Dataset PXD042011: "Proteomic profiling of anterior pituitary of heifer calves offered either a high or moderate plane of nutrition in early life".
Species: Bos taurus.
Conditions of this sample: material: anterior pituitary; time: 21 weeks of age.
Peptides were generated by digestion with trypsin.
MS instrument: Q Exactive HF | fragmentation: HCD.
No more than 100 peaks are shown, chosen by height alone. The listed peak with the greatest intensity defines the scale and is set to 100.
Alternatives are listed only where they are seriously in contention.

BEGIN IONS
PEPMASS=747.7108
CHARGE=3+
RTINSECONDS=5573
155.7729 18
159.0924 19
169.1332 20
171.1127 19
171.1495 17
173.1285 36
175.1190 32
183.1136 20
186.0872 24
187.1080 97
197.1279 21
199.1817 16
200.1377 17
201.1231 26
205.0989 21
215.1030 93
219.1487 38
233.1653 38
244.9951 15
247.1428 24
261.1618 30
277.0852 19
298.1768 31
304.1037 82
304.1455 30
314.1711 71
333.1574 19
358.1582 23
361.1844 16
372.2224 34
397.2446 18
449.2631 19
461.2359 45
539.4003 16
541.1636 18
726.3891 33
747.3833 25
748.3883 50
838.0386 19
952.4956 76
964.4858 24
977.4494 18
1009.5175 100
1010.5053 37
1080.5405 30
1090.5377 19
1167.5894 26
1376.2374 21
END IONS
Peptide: DVVFLIDGSQSAGPEFQYIR, strong, 90%
Chemical formula: C102H153N25O32
Theoretical neutral mass: 2240.1113 Da
Matched intensity: 49%
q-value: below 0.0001
Protein match: Collagen alpha-3(VI) chain (COL6A3, E1BB91)
Labelled peaks: 175.12: y1 | 187.11: a2 | 215.10: b2 | 219.15: internal-VF-CO | 233.17: internal-FL-CO | 247.14: internal-VF | 261.16: internal-FL | 314.17: b3 | 461.24: b4 | 726.39: y5 | 952.50: y7 | 964.49: y17++ | 1009.52: y8 | 1080.54: y9 | 1167.59: y10